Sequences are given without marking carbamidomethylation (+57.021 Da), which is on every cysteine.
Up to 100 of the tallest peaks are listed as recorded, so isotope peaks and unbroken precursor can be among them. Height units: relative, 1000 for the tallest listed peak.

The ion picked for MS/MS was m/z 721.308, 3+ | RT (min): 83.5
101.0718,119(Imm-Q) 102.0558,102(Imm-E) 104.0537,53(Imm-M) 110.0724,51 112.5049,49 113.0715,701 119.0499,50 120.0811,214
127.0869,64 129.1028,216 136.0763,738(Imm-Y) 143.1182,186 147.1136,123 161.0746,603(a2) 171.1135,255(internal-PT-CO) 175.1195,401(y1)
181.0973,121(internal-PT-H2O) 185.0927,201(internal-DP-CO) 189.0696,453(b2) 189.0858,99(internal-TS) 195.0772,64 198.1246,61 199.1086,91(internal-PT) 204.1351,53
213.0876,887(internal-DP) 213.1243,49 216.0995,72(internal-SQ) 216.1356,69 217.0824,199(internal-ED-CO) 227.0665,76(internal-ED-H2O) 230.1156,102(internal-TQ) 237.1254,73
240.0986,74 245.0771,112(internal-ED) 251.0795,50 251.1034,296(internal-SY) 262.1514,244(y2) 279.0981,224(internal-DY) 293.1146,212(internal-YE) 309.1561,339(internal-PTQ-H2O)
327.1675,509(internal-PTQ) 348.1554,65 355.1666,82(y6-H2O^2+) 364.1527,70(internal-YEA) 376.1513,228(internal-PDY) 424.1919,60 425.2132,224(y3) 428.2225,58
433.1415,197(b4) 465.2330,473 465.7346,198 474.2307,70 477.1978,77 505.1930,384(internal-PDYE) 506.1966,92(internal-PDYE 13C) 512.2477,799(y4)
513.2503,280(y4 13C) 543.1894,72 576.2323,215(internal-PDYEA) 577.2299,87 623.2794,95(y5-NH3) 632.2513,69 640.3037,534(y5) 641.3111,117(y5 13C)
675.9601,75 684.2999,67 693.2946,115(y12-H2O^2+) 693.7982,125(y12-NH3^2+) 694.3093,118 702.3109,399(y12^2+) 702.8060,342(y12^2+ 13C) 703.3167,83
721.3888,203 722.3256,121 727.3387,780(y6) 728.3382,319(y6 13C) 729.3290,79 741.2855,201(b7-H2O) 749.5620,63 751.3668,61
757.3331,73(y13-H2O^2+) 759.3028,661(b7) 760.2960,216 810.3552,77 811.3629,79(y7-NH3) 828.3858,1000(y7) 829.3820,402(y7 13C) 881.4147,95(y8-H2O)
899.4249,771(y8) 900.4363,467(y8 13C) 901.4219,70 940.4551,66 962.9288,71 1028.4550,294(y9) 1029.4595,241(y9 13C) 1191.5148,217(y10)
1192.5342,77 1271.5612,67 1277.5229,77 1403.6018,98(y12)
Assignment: GMEDPTQPDYEATSQSYSR 99%
Mods: none
Matched intensity: 77%
Organism: Homo sapiens
Stretches of unproven order: G1-M2, E3-D4, P5-Q7, P8-D9

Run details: The sample analysed here came from Homo sapiens. Fragmentation method: HCD.